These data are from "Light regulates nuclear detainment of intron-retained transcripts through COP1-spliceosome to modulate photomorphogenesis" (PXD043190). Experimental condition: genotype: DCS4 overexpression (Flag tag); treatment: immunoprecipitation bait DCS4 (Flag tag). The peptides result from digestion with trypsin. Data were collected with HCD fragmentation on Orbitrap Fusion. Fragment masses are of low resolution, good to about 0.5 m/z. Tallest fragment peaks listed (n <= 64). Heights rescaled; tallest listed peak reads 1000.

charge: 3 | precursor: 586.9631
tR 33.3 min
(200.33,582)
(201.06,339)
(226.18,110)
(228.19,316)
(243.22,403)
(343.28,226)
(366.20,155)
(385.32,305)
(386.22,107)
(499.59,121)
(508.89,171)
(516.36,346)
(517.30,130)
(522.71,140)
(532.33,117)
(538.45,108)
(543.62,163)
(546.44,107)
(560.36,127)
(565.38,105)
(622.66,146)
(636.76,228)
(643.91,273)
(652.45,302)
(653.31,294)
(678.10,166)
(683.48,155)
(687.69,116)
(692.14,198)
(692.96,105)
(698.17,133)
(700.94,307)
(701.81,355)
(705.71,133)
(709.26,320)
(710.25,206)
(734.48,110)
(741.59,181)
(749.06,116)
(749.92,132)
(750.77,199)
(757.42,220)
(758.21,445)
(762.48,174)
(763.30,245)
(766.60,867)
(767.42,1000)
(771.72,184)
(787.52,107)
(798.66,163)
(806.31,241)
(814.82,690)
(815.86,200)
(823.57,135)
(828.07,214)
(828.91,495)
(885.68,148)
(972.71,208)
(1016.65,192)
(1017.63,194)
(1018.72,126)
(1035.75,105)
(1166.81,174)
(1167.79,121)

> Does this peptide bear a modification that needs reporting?
None.

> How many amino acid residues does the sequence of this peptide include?
17 residues.

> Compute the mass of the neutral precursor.
By the relation M = (m/z − 1.00728) × 3, M is 1757.867 Da.

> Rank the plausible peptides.
NIDLHGHSSGPKPSAEL - 99%

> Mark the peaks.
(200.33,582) [a2]
(201.06,339) [?]
(226.18,110) [?]
(228.19,316) [b2]
(243.22,403) [y2-H2O]
(343.28,226) [b3]
(366.20,155) [?]
(385.32,305) [?]
(386.22,107) [?]
(499.59,121) [?]
(508.89,171) [?]
(516.36,346) [y5]
(517.30,130) [y5 iso1]
(522.71,140) [?]
(532.33,117) [?]
(538.45,108) [?]
(543.62,163) [?]
(546.44,107) [?]
(560.36,127) [?]
(565.38,105) [a5]
(622.66,146) [b12++]
(636.76,228) [?]
(643.91,273) [?]
(652.45,302) [y13++]
(653.31,294) [?]
(678.10,166) [?]
(683.48,155) [?]
(687.69,116) [?]
(692.14,198) [?]
(692.96,105) [?]
(698.17,133) [?]
(700.94,307) [?]
(701.81,355) [?]
(705.71,133) [?]
(709.26,320) [y14++]
(710.25,206) [?]
(734.48,110) [?]
(741.59,181) [y7]
(749.06,116) [?]
(749.92,132) [b15++]
(750.77,199) [?]
(757.42,220) [?]
(758.21,445) [?]
(762.48,174) [?]
(763.30,245) [?]
(766.60,867) [y15++]
(767.42,1000) [?]
(771.72,184) [?]
(787.52,107) [b7]
(798.66,163) [y8]
(806.31,241) [?]
(814.82,690) [b16++]
(815.86,200) [?]
(823.57,135) [?]
(828.07,214) [?]
(828.91,495) [?]
(885.68,148) [y9]
(972.71,208) [y10]
(1016.65,192) [?]
(1017.63,194) [?]
(1018.72,126) [?]
(1035.75,105) [?]
(1166.81,174) [y12]
(1167.79,121) [y12 iso1]

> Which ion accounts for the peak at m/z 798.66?
At m/z 798.66 the ion is y8, which denotes the last 8 residues (GPKPSAEL), charge 1+.